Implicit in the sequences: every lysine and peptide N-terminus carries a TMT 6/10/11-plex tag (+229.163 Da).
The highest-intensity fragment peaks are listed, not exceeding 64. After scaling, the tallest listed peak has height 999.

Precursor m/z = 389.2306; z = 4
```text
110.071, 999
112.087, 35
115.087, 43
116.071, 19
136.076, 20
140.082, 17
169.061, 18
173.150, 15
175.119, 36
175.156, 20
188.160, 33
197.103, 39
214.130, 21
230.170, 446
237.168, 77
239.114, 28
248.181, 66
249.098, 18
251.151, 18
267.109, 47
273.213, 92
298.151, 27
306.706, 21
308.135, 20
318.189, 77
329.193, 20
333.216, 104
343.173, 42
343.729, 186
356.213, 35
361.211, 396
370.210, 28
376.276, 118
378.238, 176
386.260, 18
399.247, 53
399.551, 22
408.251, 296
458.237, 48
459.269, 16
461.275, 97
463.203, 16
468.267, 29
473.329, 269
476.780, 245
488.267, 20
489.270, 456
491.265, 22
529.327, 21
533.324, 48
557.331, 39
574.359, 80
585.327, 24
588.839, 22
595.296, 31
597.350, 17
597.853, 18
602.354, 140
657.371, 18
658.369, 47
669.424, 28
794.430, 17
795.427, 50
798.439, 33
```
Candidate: MQLHEGRPK (high)
Mods: only the fixed ones
Formula: C62[13C]8H118N18[15N]2O17S
Calculated mass: 1552.8914 Da
Taxon: Homo sapiens
Precursor neutral mass: 1552.893 Da
Matched peaks: 110.071 is H immonium, 112.087 is R-NH3 immonium, 214.130 is internal-GR, 230.170 is cleaved tag, 237.168 is y2 2+, 239.114 is internal-HE-CO, 249.098 is internal-HE-H2O, 251.151 is internal-LH, 267.109 is internal-HE, 306.706 is y3-NH3 2+, 318.189 is y6 3+, 333.216 is a1, 343.173 is internal-EGR, 343.729 is y4 2+, 361.211 is b1, 370.210 is b4 2+, 376.276 is y1, 399.247 is y5-H2O 2+, 408.251 is y5 2+, 461.275 is a2, 468.267 is y6-NH3 2+, 473.329 is y2, 476.780 is y6 2+, 489.270 is b2, 533.324 is y7 2+, 574.359 is a3, 585.327 is b3-NH3, 588.839 is y8-NH3 2+, 597.350 is y8 2+, 597.853 is y8 2+ iso1, 602.354 is b3, 669.424 is y4-NH3

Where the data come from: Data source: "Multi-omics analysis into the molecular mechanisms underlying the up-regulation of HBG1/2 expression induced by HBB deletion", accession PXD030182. Species sampled: Homo sapiens. Sample details: strain: HUDEP2; material: cells; mixed conditions: wild type and HBB knockout. Enzyme: trypsin. The mass spectrometer used was LTQ Orbitrap, with HCD as the fragmentation method.